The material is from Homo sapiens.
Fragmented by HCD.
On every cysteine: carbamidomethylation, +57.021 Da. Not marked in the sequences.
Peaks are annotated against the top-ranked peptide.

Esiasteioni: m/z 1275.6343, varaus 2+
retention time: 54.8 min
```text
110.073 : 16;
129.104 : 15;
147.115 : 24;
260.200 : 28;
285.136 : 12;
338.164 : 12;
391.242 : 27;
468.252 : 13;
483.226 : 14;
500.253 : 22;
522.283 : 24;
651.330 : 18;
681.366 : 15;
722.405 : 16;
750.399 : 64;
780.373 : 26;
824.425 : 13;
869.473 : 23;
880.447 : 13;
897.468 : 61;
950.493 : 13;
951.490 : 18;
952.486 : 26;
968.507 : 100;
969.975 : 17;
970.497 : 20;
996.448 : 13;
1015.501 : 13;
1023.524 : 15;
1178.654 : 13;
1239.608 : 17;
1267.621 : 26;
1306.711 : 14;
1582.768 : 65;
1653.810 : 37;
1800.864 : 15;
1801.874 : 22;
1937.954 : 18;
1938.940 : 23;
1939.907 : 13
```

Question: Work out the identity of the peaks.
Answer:
110.073: immonium H
129.104: y1-H2O
147.115: y1
260.200: y2
285.136: int(HF)
391.242: y3
483.226: b5-NH3
500.253: b5
522.283: y4
651.330: y5
722.405: a7
750.399: b7
780.373: y6
869.473: a8
880.447: b8-NH3
897.468: b8
950.493: b9-H2O
968.507: b9
996.448: y8
1178.654: b11
1306.711: b12
1582.768: y13
1653.810: y14
1800.864: y15
1801.874: y15 13C
1937.954: y16

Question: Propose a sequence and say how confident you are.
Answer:
1) ITNNGIHFAPLQTFTDEEMMIK (confidence 0.99)

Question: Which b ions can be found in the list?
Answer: b5, b7, b8, b9, b11 and b12.

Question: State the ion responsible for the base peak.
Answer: Peak m/z 968.507 -> b9: the first 9 residues (ITNNGIHFA), charge 1+.

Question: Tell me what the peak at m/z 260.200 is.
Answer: m/z 260.200 is identified as y2, representing the last 2 residues (IK), charge 1+.